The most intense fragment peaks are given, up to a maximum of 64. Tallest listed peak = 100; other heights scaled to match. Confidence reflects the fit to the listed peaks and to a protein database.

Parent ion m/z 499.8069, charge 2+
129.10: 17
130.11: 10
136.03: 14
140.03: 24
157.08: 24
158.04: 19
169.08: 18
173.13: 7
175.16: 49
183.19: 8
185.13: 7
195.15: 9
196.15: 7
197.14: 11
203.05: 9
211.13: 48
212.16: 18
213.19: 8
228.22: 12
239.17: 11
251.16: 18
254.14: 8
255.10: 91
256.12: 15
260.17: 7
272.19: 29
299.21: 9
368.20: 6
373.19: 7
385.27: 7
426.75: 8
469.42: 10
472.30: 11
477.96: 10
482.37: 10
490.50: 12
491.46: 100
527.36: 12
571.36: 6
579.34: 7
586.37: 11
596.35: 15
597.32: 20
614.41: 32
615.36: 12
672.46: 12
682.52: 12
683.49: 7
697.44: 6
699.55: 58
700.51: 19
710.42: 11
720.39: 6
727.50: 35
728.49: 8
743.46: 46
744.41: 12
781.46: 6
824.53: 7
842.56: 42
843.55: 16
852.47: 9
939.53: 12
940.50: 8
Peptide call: RDKLLTPR
Match confidence: about even, 55%
Other possibilities: RDLKLTPR [less likely, 25%]; RDKLTLPR [less likely, 15%]
The order of two neighbouring residues is in doubt.
Observed mass: 997.599 Da
Assignments, assuming the first:
129.10: 17 [a1]
130.11: 10 [none]
136.03: 14 [none]
140.03: 24 [none]
157.08: 24 [y1-H2O]
158.04: 19 [none]
169.08: 18 [none]
173.13: 7 [none]
175.16: 49 [y1]
183.19: 8 [none]
185.13: 7 [none]
195.15: 9 [none]
196.15: 7 [none]
197.14: 11 [none]
203.05: 9 [none]
211.13: 48 [none]
212.16: 18 [none]
213.19: 8 [none]
228.22: 12 [none]
239.17: 11 [none]
251.16: 18 [none]
254.14: 8 [b2-H2O]
255.10: 91 [b2-NH3 or y2-NH3]
256.12: 15 [none]
260.17: 7 [none]
272.19: 29 [b2 or y2]
299.21: 9 [none]
368.20: 6 [none]
373.19: 7 [y3]
385.27: 7 [none]
426.75: 8 [none]
469.42: 10 [none]
472.30: 11 [none]
477.96: 10 [none]
482.37: 10 [none]
490.50: 12 [none]
491.46: 100 [none]
527.36: 12 [none]
571.36: 6 [none]
579.34: 7 [none]
586.37: 11 [none]
596.35: 15 [none]
597.32: 20 [none]
614.41: 32 [none]
615.36: 12 [none]
672.46: 12 [none]
682.52: 12 [none]
683.49: 7 [none]
697.44: 6 [none]
699.55: 58 [none]
700.51: 19 [none]
710.42: 11 [b6-NH3]
720.39: 6 [none]
727.50: 35 [y6]
728.49: 8 [y6+i]
743.46: 46 [none]
744.41: 12 [none]
781.46: 6 [none]
824.53: 7 [none]
842.56: 42 [y7]
843.55: 16 [y7+i]
852.47: 9 [none]
939.53: 12 [none]
940.50: 8 [none]

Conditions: Sample: Rattus norvegicus. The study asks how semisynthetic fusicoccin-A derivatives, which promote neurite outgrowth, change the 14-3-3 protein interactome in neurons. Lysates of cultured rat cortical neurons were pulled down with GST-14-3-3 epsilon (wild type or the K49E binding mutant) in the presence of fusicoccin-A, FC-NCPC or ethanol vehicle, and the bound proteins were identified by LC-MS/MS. Sample details: material: cortical neuron lysate; time: 7 days in vitro; extract: GST-14-3-3 epsilon pull-down. Digestion protease: trypsin. Instrument for these spectra: Orbitrap Fusion. Fragment masses are of low resolution, good to about 0.5 m/z.